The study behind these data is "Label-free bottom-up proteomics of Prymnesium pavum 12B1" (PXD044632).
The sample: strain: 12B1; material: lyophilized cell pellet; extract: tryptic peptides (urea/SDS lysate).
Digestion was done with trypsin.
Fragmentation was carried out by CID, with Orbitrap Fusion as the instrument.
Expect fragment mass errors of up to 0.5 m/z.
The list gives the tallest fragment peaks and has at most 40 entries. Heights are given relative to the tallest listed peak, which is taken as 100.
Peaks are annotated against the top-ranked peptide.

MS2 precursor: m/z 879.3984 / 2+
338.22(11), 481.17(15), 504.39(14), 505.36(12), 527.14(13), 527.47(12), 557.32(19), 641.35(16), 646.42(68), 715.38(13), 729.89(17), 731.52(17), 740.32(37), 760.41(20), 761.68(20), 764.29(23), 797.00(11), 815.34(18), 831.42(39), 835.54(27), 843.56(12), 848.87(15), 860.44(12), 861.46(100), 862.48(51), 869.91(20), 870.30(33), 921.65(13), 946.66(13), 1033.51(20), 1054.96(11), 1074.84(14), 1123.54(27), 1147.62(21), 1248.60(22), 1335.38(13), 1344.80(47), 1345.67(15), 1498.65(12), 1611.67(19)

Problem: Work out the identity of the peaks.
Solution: {"a3": 338.22, "y14-H2O++": 731.52, "y14++": 740.32, "y6": 760.41, "y7": 831.42, "p-H2O++": 870.30, "y8": 946.66, "y9": 1033.51, "y10": 1147.62, "y11": 1248.60, "b13": 1335.38, "b14": 1498.65, "b15": 1611.67}

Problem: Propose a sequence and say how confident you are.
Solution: YDSGSTNSDASLHYLK
P(correct): 0.99

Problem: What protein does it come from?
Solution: Uncharacterized protein (AB1Y20_001099, A0AB34KAA6), residues 762 to 777.

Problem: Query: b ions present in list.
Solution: b13, b14 and b15.

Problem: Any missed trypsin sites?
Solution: No missed cleavages.